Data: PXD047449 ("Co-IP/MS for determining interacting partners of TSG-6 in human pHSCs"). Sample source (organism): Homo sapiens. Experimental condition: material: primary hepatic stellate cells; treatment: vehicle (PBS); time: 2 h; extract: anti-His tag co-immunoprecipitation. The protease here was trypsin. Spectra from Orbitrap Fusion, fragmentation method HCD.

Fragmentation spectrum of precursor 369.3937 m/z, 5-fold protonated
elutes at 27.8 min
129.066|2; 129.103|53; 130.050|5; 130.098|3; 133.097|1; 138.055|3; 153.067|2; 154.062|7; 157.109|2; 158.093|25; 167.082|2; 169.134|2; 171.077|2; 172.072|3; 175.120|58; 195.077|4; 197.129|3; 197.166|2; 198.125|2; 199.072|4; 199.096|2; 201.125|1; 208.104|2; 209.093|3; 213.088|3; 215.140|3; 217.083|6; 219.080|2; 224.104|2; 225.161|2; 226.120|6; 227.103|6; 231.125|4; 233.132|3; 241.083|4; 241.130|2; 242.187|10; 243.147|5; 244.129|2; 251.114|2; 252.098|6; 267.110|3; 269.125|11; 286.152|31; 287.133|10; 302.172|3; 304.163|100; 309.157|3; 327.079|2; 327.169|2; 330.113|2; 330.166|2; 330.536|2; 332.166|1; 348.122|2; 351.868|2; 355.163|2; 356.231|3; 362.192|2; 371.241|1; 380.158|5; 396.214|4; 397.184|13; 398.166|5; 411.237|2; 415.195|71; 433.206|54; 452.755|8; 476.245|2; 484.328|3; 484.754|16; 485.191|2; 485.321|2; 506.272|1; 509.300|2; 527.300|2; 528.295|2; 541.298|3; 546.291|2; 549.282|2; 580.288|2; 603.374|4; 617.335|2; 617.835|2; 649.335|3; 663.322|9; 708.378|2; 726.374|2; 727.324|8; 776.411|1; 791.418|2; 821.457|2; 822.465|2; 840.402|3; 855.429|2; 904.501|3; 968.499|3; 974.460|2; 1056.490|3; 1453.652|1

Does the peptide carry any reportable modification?
Yes. Modification entry: oxidation on M8.

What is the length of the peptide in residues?
It contains 15 residues.

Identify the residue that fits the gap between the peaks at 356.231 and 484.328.
The separation is 128.097, consistent with lysine (K) at residue mass 128.095.

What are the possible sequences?
LKNKHEAM[+15.9949]ITDLEER, 98%

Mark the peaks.
ion	m/z
y2	304.163
y3-H2O	415.195
y1	175.120
y3	433.206
y2-H2O	286.152
y1-NH3	158.093
b8 2+	484.754
b2	242.187
y2-NH3	287.133
int TD	217.083
int KN	243.147
int TD-H2O	199.072
b5-H2O	603.374
b9 2+	541.298
int IT-H2O	197.129
b8	968.499
b8-CH4SO	904.501
b11 2+	649.335
b4	484.328
int IT	215.140
b3	356.231
int HE	267.110
int EAM[+15.9949]	348.122
y4	546.291
y3-H2O 2+	208.104
b2-NH3	225.161
y1-H2O	157.109
b7 2+	411.237
int EAM[+15.9949]-H2O	330.113
int ITD	330.166
int AM[+15.9949]	219.080
b8-NH3 2+	476.245
int AM[+15.9949]I	332.166
int KNK	371.241

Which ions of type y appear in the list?
y1, y2, y3 and y4.